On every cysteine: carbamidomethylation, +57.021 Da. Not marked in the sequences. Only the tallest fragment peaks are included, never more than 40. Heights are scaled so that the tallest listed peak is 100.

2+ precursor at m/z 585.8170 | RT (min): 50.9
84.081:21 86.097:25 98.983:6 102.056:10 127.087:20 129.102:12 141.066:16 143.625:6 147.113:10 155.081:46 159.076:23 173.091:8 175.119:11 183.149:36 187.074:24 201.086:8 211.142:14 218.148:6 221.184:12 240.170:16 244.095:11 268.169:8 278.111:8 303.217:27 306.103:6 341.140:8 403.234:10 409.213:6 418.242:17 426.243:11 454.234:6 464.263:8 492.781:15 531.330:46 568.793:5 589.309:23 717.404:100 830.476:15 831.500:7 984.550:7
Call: GEGPIWIDRK (prob. 0.99)
Monoisotopic mass: 1169.6193 Da; Error: +0.1 ppm; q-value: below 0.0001; Taxon: Streptococcus pneumoniae; Order not fixed by the main ion series: G1-E2
Peak assignments: 84.081 (imm(K-NH3)); 86.097 (imm(L/I)); 102.056 (imm(E)); 127.087 (internal-GP-CO); 129.102 (y1-H2O); 147.113 (y1); 155.081 (internal-GP); 159.076 (a2); 187.074 (b2); 244.095 (b3); 268.169 (internal-GPI); 303.217 (y2); 341.140 (b4); 418.242 (y3); 454.234 (b5); 492.781 (y8^2+); 531.330 (y4); 717.404 (y5); 830.476 (y6); 984.550 (y8)

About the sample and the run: The sample was taken from Streptococcus pneumoniae TIGR4. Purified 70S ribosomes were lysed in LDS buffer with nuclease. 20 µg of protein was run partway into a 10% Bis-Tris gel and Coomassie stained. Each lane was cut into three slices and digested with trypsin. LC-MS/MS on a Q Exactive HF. Recorded for this sample: strain: TIGR4; material: purified 70S ribosome; genotype: wild type; extract: in-gel trypsin digest, three gel slices. The protease here was trypsin. Note that the instrument was Q Exactive HF.